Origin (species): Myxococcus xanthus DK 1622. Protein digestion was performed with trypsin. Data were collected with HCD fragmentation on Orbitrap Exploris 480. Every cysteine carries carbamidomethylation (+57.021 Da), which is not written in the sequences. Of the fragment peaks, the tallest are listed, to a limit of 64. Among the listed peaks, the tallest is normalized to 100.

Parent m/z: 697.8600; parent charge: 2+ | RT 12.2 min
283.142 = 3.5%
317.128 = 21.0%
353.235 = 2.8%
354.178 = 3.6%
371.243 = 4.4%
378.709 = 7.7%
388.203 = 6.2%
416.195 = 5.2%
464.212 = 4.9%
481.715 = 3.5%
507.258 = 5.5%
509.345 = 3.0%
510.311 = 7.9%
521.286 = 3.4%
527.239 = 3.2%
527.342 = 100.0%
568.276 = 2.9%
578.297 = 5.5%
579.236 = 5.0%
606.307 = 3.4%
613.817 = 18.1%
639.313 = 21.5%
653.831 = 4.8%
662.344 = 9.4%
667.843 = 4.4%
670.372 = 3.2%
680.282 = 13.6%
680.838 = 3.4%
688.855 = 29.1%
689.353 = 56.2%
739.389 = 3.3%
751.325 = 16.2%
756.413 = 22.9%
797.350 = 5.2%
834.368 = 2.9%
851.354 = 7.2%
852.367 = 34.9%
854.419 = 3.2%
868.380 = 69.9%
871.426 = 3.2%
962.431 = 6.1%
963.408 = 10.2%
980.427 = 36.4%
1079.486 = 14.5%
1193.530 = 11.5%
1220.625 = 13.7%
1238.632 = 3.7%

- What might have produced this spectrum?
  APANGLDNDPVRR, 0.99

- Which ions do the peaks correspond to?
    283.142 internal PAN
  354.178 b4
  378.709 y6^2
  507.258 b6-17
  510.311 y4-17
  527.342 y4
  568.276 internal PANGLD
  578.297 y10^2
  613.817 y11^2
  639.313 b7
  653.831 y12-17^2
  662.344 y12^2
  688.855 prec-18^2
  689.353 prec-17^2
  739.389 y6-17
  756.413 y6
  851.354 b9-17
  854.419 y7-17
  868.380 b9

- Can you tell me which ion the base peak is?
  m/z 527.342 is y4: the last 4 residues (PVRR), charge 1+.